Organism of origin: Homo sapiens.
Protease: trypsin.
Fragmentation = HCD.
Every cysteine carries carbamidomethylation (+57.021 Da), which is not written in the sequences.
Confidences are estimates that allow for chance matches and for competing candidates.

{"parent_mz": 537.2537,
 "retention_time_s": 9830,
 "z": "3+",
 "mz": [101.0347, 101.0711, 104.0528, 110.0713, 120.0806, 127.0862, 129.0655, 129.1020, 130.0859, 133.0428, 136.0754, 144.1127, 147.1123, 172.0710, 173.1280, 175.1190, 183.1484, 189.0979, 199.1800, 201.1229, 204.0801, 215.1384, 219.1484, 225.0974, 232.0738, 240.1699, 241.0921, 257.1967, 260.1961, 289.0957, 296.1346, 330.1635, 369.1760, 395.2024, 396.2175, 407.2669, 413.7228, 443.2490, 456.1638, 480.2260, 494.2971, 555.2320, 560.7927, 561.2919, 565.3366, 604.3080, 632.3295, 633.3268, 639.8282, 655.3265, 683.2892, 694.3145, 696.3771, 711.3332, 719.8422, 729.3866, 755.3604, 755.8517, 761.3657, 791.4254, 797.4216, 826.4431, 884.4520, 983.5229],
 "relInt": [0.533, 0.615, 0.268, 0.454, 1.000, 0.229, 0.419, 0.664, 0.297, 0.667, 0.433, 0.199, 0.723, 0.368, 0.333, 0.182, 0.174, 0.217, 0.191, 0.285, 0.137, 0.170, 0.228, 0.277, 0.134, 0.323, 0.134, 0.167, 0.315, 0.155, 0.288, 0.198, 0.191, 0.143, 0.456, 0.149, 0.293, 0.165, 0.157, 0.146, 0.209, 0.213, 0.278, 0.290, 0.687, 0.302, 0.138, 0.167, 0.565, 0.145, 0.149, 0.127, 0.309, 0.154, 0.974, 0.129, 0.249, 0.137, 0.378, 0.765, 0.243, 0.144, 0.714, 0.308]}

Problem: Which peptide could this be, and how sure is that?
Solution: [+43.0058]-GACASHVSTMASFLK
Posterior probability: 0.99

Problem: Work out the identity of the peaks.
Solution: 101.0347 b1+ | 104.0528 immonium M | 110.0713 immonium H | 120.0806 immonium F | 129.1020 y1-H2O+ | 130.0859 y1-NH3+ | 133.0428 immonium C(cam) | 147.1123 y1+ | 172.0710 b2+ | 204.0801 int(AC-CO) | 225.0974 int(SH) | 232.0738 int(AC) | 260.1961 y2+ | 296.1346 int(ASH) | 395.2024 int(ASHV) | 407.2669 y3+ | 456.1638 int(CASH) | 494.2971 y4+ | 560.7927 y10++ | 561.2919 y10++ M+1 | 565.3366 y5+ | 604.3080 y11++ | 639.8282 y12++ | 696.3771 y6+ | 711.3332 y13-NH3++ | 719.8422 y13++ | 755.3604 y14++ | 797.4216 y7+ | 884.4520 y8+ | 983.5229 y9+

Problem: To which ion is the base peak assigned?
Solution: The ion immonium F gives the peak at m/z 120.0806; it corresponds to the immonium ion of phenylalanine.